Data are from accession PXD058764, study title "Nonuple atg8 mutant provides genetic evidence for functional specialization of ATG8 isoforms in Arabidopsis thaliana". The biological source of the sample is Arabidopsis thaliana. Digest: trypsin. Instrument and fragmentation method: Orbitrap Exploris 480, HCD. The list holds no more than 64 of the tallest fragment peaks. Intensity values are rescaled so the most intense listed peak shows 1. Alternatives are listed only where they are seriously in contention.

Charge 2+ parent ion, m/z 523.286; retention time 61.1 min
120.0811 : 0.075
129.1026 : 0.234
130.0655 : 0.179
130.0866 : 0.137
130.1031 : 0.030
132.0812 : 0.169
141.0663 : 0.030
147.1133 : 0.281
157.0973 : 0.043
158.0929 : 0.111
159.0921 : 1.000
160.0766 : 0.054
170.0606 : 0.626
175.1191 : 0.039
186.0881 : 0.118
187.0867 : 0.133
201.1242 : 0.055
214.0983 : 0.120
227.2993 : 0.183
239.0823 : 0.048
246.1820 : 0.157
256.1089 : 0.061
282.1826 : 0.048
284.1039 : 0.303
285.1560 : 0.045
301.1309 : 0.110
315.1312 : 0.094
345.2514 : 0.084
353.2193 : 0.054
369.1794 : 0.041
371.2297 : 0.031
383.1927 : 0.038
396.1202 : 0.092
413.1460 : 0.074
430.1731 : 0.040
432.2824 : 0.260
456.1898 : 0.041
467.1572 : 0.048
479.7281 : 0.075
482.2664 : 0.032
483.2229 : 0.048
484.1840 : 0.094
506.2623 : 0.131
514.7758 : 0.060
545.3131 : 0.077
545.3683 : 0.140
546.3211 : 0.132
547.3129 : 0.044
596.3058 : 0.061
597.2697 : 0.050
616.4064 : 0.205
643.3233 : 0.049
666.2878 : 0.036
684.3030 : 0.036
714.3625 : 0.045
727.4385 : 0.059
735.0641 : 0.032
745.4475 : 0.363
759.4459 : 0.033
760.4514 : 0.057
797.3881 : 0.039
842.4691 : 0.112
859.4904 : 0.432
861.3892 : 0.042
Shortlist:
1. WNEAISVVK (0.99)
Modified residues: none
Theoretical neutral mass: 1044.5604 Da
Matched intensity: 57%
Backbone bonds with an ion: 8 of 8
Precursor neutral mass: 1044.557 Da
Residues the ladder does not order: none
Ion assignments:
120.0811 : 0.075 "?"
129.1026 : 0.234 "y1-H2O"
130.0655 : 0.179 "?"
130.0866 : 0.137 "y1-NH3"
130.1031 : 0.030 "?"
132.0812 : 0.169 "?"
141.0663 : 0.030 "?"
147.1133 : 0.281 "y1"
157.0973 : 0.043 "?"
158.0929 : 0.111 "?"
159.0921 : 1.000 "immonium W"
160.0766 : 0.054 "?"
170.0606 : 0.626 "?"
175.1191 : 0.039 "?"
186.0881 : 0.118 "?"
187.0867 : 0.133 "?"
201.1242 : 0.055 "internal IS"
214.0983 : 0.120 "?"
227.2993 : 0.183 "?"
239.0823 : 0.048 "?"
246.1820 : 0.157 "y2"
256.1089 : 0.061 "?"
282.1826 : 0.048 "?"
284.1039 : 0.303 "b2-NH3"
285.1560 : 0.045 "?"
301.1309 : 0.110 "b2"
315.1312 : 0.094 "internal NEA"
345.2514 : 0.084 "y3"
353.2193 : 0.054 "?"
369.1794 : 0.041 "?"
371.2297 : 0.031 "internal AISV"
383.1927 : 0.038 "?"
396.1202 : 0.092 "?"
413.1460 : 0.074 "b3-NH3"
430.1731 : 0.040 "b3"
432.2824 : 0.260 "y4"
456.1898 : 0.041 "?"
467.1572 : 0.048 "?"
479.7281 : 0.075 "?"
482.2664 : 0.032 "?"
483.2229 : 0.048 "?"
484.1840 : 0.094 "b4-NH3"
506.2623 : 0.131 "?"
514.7758 : 0.060 "precursor-NH3(2+)"
545.3131 : 0.077 "?"
545.3683 : 0.140 "y5"
546.3211 : 0.132 "?"
547.3129 : 0.044 "?"
596.3058 : 0.061 "?"
597.2697 : 0.050 "b5-NH3"
616.4064 : 0.205 "y6"
643.3233 : 0.049 "?"
666.2878 : 0.036 "?"
684.3030 : 0.036 "b6-NH3"
714.3625 : 0.045 "?"
727.4385 : 0.059 "y7-H2O"
735.0641 : 0.032 "?"
745.4475 : 0.363 "y7"
759.4459 : 0.033 "?"
760.4514 : 0.057 "?"
797.3881 : 0.039 "?"
842.4691 : 0.112 "y8-NH3"
859.4904 : 0.432 "y8"
861.3892 : 0.042 "?"